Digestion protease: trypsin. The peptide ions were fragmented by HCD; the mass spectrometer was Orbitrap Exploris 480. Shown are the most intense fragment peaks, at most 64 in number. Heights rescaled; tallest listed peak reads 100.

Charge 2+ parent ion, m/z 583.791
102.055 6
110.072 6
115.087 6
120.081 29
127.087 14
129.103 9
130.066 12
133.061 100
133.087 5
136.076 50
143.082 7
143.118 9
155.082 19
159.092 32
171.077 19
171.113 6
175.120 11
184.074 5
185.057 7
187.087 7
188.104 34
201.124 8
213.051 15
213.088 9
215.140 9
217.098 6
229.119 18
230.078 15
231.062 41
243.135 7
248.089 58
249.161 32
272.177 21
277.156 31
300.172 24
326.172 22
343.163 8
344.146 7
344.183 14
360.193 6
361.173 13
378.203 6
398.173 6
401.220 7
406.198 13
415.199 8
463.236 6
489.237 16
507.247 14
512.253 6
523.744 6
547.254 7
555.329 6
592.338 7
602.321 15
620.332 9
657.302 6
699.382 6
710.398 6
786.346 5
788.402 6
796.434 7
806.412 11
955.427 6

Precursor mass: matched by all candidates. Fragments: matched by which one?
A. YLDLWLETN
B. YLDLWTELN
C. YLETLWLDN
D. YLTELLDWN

Answer: C
Matched b and y fragment ions: 2 for A, 2 for B, 9 for C and 6 for D.

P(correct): 0.99
Peaks accounted for: 102.055 = imm. E, 133.061 = y1, 136.076 = imm. Y, 159.092 = imm. W, 201.124 = internal LD-CO, 215.140 = internal TL, 229.119 = internal LD, 230.078 = y2-H2O, 231.062 = y2-NH3, 243.135 = internal LE, 248.089 = y2, 249.161 = a2, 272.177 = internal LW-CO, 277.156 = b2, 300.172 = internal LW, 326.172 = internal LET-H2O, 343.163 = y3-H2O, 344.146 = y3-NH3, 344.183 = internal LET, 361.173 = y3, 378.203 = a3, 401.220 = internal TLW, 406.198 = b3, 415.199 = internal WLD, 489.237 = b4-H2O, 507.247 = b4, 547.254 = y4, 592.338 = a5, 602.321 = b5-H2O, 620.332 = b5, 788.402 = b6-H2O, 806.412 = b6